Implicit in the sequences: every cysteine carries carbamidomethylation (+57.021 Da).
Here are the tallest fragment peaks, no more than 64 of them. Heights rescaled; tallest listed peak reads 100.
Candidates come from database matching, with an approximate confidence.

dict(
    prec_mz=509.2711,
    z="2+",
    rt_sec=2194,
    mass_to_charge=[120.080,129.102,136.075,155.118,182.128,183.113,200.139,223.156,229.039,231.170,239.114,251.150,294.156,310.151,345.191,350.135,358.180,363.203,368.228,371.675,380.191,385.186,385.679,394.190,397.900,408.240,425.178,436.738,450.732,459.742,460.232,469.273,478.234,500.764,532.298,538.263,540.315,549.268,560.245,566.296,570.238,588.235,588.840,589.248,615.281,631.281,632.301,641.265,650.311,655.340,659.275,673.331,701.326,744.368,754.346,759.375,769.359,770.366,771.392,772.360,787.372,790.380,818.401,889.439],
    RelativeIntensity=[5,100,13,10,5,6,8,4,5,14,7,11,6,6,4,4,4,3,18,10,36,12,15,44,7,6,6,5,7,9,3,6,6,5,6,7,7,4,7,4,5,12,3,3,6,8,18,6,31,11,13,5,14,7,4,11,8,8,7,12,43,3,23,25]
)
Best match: KAYDATHLV - 99%
Chemical formula: C46H72N12O14; Theoretical neutral mass: 1016.5291 Da; Intensity explained: 53%; Bond coverage: 8 of 8; Source protein: S-formylglutathione hydrolase (ESD, P10768); Taxon: Homo sapiens; Residues whose order the peaks leave open: none
Peaks accounted for: 394.19 b7++, 787.37 b7, 650.31 b6, 889.44 y8, 818.40 y7, 368.23 y3, 632.30 b6-H2O, 385.68 b7-NH3++, 231.17 y2, 136.08 imm(Y), 385.19 b7-H2O++, 759.38 a7, 655.34 y6, 251.15 internal HL, 200.14 b2, 769.36 b7-H2O, 540.32 y5, 239.11 internal TH, 450.73 b8++, 310.15 internal ATH, 469.27 y4, 425.18 internal DATH, 478.23 b4, 183.11 b2-NH3, 182.13 b2-H2O, 500.76 precursor-NH3++, 350.14 internal AYD, 549.27 b5, 223.16 internal HL-CO, 345.19 b3-H2O, 363.20 b3

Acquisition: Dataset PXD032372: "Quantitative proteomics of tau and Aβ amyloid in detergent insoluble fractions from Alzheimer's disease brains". Taxonomy: Homo sapiens. Recorded for this sample: material: frontal cortex; clinical group: Alzheimer's disease. Digestion of the proteins employed Lys-N. Mass spectrometer Orbitrap Eclipse, fragmentation HCD.